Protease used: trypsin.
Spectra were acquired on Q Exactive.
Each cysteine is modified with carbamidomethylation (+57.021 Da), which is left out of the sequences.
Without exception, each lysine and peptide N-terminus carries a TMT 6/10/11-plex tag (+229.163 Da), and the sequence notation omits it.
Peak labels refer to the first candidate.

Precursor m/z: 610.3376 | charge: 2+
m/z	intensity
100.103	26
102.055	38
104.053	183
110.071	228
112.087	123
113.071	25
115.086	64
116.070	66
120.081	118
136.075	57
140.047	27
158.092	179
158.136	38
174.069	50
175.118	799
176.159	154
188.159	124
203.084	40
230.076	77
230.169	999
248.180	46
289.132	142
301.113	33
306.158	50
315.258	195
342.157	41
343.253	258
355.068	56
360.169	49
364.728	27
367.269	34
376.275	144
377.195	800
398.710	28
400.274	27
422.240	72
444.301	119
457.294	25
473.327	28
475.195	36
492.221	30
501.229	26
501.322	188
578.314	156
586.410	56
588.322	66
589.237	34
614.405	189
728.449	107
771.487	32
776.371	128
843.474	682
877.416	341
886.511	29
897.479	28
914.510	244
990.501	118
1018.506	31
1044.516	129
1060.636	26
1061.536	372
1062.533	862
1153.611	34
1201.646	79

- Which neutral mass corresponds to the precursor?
  First m/z − 1.00728, then × 2: 1218.661 Da.

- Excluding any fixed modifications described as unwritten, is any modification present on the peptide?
  Modifications to report: none.

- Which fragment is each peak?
  175.118 = y(1) | 306.158 = y(2) | 377.195 = y(3) | 492.221 = y(4) | 776.371 = y(7) | 877.416 = y(8) | 343.253 = b(1) | 444.301 = b(2) | 501.322 = b(3) | 614.405 = b(4) | 728.449 = b(5) | 843.474 = b(6) | 914.510 = b(7) | 158.092 = y(1)-NH3 | 289.132 = y(2)-NH3 | 360.169 = y(3)-NH3 | 475.195 = y(4)-NH3 | 589.237 = y(5)-NH3 | 897.479 = b(7)-NH3 | 315.258 = a(1) | 473.327 = a(3) | 586.410 = a(4) | 886.511 = a(7) | 203.084 = AM internal | 230.076 = ND internal | 301.113 = NDA internal | 104.053 = immonium M | 112.087 = immonium R-NH3 | 230.169 = tag ion

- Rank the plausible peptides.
  1) LTGLNDAMR: 99%

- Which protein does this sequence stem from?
  Piwi2 (A0A286RTI8), residues 581 to 589; the same sequence is also encoded elsewhere (other genes: 1).

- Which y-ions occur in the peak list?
  y1, y2, y3, y4, y7 and y8.

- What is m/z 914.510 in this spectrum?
  m/z 914.510 corresponds to b(7), i.e. the first 7 residues (LTGLNDA), charge 1+.